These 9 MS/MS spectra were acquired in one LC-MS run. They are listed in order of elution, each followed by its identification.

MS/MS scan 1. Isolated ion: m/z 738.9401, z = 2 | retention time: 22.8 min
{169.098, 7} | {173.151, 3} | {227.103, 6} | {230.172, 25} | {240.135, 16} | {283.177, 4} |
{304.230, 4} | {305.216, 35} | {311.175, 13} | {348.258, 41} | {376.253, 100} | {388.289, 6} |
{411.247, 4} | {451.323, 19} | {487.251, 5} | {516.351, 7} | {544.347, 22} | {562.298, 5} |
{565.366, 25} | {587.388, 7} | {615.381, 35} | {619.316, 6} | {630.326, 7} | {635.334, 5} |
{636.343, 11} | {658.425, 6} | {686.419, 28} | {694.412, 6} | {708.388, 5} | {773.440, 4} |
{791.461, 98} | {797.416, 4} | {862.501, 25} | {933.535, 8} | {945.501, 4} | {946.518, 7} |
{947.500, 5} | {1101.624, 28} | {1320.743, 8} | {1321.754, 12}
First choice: (+304.21)-APAAAPENK(+304.21)
Match confidence: 99%
Other contenders: none
Ions assigned: 451.323 is y1, 565.366 is y2, 694.412 is y3, 791.461 is y4, 862.501 is y5, 933.535 is y6, 1101.624 is y8, 376.253 is b1, 544.347 is b3, 615.381 is b4, 686.419 is b5, 348.258 is a1, 516.351 is a3, 587.388 is a4, 658.425 is a5, 169.098 is int. PA, 227.103 is int. PE, 240.135 is int. PAA, 311.175 is int. PAAA, 305.216 is whole tag

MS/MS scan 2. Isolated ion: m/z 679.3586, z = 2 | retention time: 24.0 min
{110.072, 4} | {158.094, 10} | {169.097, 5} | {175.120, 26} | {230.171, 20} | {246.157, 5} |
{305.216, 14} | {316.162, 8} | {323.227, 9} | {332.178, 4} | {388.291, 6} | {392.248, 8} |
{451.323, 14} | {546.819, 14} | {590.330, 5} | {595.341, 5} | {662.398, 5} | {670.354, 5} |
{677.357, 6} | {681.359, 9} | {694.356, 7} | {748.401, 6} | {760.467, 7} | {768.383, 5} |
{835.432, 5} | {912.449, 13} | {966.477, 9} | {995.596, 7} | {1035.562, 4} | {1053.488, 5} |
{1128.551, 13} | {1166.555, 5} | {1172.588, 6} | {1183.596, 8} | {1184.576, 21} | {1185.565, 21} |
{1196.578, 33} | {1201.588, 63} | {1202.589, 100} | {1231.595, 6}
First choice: (+304.21)-SMSASSGLSAR
Match confidence: 99%
Other contenders: none
Ions assigned: 175.120 is y1, 246.157 is y2, 590.330 is y6, 677.357 is y7, 748.401 is y8, 835.432 is y9, 966.477 is y10, 392.248 is b1, 681.359 is b4, 768.383 is b5, 912.449 is b7, 1183.596 is b10, 158.094 is y1-NH3, 316.162 is y3-NH3, 670.354 is prec-H2O 2+, 305.216 is whole tag

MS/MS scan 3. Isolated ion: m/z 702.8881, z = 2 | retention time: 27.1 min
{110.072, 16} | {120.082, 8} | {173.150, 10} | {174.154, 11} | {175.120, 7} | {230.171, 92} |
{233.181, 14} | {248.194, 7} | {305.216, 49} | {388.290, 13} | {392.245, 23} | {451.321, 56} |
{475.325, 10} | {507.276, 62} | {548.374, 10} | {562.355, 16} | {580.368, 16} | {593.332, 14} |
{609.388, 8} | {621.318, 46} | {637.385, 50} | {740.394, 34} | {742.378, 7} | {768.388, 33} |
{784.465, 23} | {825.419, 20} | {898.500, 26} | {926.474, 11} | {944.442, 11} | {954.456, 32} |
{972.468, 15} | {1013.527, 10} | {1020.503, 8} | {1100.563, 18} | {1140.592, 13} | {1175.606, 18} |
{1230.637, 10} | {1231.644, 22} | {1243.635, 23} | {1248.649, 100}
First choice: (+304.21)-SDNFGEK(+304.21)
Match confidence: 99%
Other contenders: none
Ions assigned: 451.321 is y1, 580.368 is y2, 637.385 is y3, 784.465 is y4, 898.500 is y5, 1013.527 is y6, 392.245 is b1, 507.276 is b2, 621.318 is b3, 768.388 is b4, 825.419 is b5, 954.456 is b6, 562.355 is y2-H2O, 593.332 is a3, 740.394 is a4, 120.082 is imm. F, 305.216 is whole tag

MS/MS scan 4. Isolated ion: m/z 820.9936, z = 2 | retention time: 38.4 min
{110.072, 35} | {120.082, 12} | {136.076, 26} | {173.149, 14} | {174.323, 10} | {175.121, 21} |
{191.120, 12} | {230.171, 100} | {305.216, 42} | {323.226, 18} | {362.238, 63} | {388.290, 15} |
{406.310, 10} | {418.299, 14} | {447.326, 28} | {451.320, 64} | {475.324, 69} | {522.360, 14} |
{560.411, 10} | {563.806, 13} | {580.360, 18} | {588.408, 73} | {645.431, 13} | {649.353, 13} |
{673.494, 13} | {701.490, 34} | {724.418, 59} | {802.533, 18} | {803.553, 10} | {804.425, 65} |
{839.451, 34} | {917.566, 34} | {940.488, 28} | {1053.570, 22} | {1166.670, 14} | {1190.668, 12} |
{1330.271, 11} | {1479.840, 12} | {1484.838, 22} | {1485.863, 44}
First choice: (+304.21)-GILLTDGSEK(+304.21)
Match confidence: 99%
Other contenders: none
Ions assigned: 451.320 is y1, 580.360 is y2, 724.418 is y4, 839.451 is y5, 940.488 is y6, 1053.570 is y7, 1166.670 is y8, 362.238 is b1, 475.324 is b2, 588.408 is b3, 701.490 is b4, 802.533 is b5, 917.566 is b6, 1190.668 is b9, 447.326 is a2, 560.411 is a3, 673.494 is a4, 305.216 is whole tag

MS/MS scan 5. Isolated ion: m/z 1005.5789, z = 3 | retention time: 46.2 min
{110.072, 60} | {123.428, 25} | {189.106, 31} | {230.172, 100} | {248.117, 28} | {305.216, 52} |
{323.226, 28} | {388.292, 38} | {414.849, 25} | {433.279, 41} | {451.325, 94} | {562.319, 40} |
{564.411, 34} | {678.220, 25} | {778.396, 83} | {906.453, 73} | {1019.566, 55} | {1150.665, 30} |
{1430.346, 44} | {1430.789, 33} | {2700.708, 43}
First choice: (+304.21)-QETDQLVSNLK(+304.21)EENTLLK(+304.21)
Match confidence: 90%
Other contenders: none
Ions assigned: 451.325 is y1, 564.411 is y2, 1150.665 is y7, 433.279 is b1, 562.319 is b2, 778.396 is b4, 906.453 is b5, 305.216 is whole tag

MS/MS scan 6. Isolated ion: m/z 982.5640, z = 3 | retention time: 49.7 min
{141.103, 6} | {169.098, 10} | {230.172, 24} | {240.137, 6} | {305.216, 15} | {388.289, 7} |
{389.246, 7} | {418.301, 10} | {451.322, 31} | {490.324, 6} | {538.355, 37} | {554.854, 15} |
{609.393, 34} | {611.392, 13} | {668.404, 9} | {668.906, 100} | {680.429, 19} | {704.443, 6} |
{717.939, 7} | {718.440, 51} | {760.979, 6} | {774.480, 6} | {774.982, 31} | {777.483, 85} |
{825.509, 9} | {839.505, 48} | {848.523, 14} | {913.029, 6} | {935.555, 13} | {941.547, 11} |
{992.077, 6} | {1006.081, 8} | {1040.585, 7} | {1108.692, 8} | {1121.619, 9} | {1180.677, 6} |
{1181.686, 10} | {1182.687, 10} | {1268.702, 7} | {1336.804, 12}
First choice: (+304.21)-LEK(+304.21)EIDVLEFGESAPAASK(+304.21)
Match confidence: 99%
Other contenders: none
Ions assigned: 451.322 is y1, 538.355 is y2, 609.393 is y3, 680.429 is y4, 777.483 is y5, 389.246 is y5 2+, 848.523 is y6, 935.555 is y7, 1121.619 is y9, 418.301 is b1, 490.324 is b3 2+, 1108.692 is b4, 554.854 is b4 2+, 611.392 is b5 2+, 1336.804 is b6, 668.906 is b6 2+, 718.440 is b7 2+, 774.982 is b8 2+, 839.505 is b9 2+, 941.547 is b11 2+, 1006.081 is b12 2+, 1040.585 is b13-H2O 2+, 141.103 is int. AP-CO, 169.098 is int. AP, 240.137 is int. APA, 305.216 is whole tag

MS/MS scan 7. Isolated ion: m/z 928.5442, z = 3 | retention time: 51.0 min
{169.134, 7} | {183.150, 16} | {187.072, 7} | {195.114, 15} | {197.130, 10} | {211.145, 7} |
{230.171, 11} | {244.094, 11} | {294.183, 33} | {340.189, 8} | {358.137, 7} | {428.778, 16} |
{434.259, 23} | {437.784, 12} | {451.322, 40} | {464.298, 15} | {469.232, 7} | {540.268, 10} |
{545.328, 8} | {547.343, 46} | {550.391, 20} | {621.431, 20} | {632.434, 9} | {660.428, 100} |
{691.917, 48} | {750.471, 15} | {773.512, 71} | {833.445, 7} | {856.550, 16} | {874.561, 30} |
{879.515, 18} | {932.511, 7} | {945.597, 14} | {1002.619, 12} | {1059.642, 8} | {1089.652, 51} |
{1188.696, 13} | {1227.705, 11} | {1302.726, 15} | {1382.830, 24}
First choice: (+304.21)-ELIITAGGENVPPVPIEEAVK(+304.21)
Match confidence: 99%
Other contenders: none
Ions assigned: 451.322 is y1, 550.391 is y2, 621.431 is y3, 750.471 is y4, 879.515 is y5, 1089.652 is y7, 545.328 is y7 2+, 1382.830 is y10, 691.917 is y10 2+, 434.259 is b1, 547.343 is b2, 660.428 is b3, 773.512 is b4, 874.561 is b5, 945.597 is b6, 1002.619 is b7, 1059.642 is b8, 1302.726 is b10, 856.550 is b5-H2O, 632.434 is a3, 169.134 is int. VP-CO, 183.150 is int. PI-CO, 187.072 is int. GE, 195.114 is int. PP, 197.130 is int. VP, 211.145 is int. PI, 244.094 is int. EN, 294.183 is int. VPP, 340.189 is int. PIE, 358.137 is int. GGEN, 469.232 is int. PIEE, 540.268 is int. PIEEA

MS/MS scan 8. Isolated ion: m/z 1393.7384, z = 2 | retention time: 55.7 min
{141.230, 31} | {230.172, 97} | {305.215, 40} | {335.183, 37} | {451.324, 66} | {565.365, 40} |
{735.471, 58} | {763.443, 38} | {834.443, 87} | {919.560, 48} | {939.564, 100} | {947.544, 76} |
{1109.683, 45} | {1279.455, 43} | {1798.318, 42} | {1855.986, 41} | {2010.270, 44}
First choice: (+304.21)-GIGMGNLGPAGMGMEGIGFGINK(+304.21)
Match confidence: 90%
Other contenders: none
Ions assigned: 451.324 is y1, 565.365 is y2, 735.471 is y4, 939.564 is y6, 1109.683 is y8, 834.443 is b6, 947.544 is b7, 305.215 is whole tag

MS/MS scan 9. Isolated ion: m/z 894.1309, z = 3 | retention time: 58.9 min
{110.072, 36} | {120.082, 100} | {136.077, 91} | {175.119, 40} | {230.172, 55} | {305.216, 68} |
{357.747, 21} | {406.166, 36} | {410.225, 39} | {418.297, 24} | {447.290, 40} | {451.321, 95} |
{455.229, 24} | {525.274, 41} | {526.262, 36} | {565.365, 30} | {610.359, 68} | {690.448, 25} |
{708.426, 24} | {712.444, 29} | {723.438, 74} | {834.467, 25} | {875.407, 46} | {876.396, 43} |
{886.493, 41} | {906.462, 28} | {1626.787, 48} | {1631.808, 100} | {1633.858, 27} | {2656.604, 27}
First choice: (+304.21)-AAYIYFTDFC(+57.02)PDSLFNK(+304.21)
Match confidence: 90%
Other contenders: none
Ions assigned: 451.321 is y1, 565.365 is y2, 447.290 is b2, 610.359 is b3, 723.438 is b4, 525.274 is int. IYFT, 120.082 is imm. F, 136.077 is imm. Y, 305.216 is whole tag

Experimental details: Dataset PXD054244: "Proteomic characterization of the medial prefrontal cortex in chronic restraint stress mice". The analysed material came from Mus musculus. Recorded for this sample: material: medial prefrontal cortex. The digesting enzyme was trypsin. MS/MS acquired on Orbitrap Fusion Lumos.